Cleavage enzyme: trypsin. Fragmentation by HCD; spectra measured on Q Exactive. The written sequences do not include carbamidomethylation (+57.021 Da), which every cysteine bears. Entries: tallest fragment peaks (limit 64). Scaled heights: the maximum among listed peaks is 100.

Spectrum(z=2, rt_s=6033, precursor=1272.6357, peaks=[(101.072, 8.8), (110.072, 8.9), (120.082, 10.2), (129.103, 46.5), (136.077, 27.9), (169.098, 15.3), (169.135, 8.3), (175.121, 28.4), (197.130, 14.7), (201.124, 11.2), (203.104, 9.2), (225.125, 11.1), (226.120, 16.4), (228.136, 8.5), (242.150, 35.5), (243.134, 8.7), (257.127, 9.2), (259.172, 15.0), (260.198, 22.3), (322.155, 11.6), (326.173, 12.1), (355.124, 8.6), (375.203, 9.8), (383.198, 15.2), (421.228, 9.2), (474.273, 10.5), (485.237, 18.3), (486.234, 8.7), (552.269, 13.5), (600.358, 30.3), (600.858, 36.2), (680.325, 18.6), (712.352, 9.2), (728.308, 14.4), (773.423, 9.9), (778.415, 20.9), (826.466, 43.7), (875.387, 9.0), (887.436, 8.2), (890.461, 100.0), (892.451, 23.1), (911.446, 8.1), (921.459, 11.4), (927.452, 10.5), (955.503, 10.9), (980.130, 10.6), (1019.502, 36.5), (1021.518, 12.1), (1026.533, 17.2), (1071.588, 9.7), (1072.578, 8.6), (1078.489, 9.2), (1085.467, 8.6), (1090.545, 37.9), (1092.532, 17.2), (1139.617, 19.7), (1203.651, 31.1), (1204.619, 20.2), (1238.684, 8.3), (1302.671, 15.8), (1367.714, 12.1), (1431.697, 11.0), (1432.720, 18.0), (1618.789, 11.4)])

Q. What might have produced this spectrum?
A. LQQDLNNTWEVLAEPIQMVM(ox)R 98%

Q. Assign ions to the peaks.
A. y1 = 175.121, y2 = 322.155, y3 = 421.228, y4 = 552.269, y5 = 680.325, y7 = 890.461, y8 = 1019.502, y9 = 1090.545, y11 = 1302.671, b2 = 242.150, b4 = 485.237, b6 = 712.352, b8 = 927.452, y7-CH4SO = 826.466, y8-CH4SO = 955.503, y17-H2O++ = 1021.518, b2-NH3 = 225.125, Imm-Q = 101.072

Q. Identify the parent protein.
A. Adenylosuccinate lyase (AXG93_2752s1670, A0A176VV32), residues 469 to 489.

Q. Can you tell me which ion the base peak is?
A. m/z 890.461 corresponds to y7, i.e. the last 7 residues (PIQMVMR), charge 1+.

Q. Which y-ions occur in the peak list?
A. y1, y2, y3, y4, y5, y7, y8, y9 and y11.

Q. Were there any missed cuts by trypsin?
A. None present.